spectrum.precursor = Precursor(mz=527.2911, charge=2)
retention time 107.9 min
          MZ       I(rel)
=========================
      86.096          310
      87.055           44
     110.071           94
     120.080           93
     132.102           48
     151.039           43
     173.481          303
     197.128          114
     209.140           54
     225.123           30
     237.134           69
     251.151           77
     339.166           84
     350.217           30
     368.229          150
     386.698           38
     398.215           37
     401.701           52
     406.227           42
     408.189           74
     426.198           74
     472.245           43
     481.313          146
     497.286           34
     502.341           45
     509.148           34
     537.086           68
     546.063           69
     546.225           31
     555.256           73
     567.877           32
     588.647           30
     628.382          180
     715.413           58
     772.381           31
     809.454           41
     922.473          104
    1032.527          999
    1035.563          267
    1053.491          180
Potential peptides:
- (pyro)-QLNSFIHVI	confident, 99%
From protein: Very long chain fatty acid elongase 4 (ELOVL4, Q9GZR5)
Observed mass: 1052.568 Da
Assignments:
- imm. L/I, 86.10
- y(5), 628.38
- y(3), 368.23
- y(4), 481.31
- a(2), 197.13
- b(8), 922.47
- imm. H, 110.07
- imm. F, 120.08
- b(3), 339.17
- b(4), 426.20
- b(4)-H2O, 408.19
- b(5)-H2O, 555.26
- y(6), 715.41
- y(1), 132.10
- imm. N, 87.06
- y(7)-H2O++, 406.23
- FIH internal, 398.22
- FIHV internal, 497.29
- b(2), 225.12
- y(3)-H2O, 350.22

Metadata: The sample is from Homo sapiens. Sample details: run type: fraction series; strain: SK-N-MC expressing HLA-A*02:01; material: cells; health: Ewing sarcoma; treatment: untreated; extract: HLA class I peptides (bb7.2 immunoprecipitation); fraction: 10. No protease step here; the peptides were measured undigested. The peptides were measured on Orbitrap Fusion.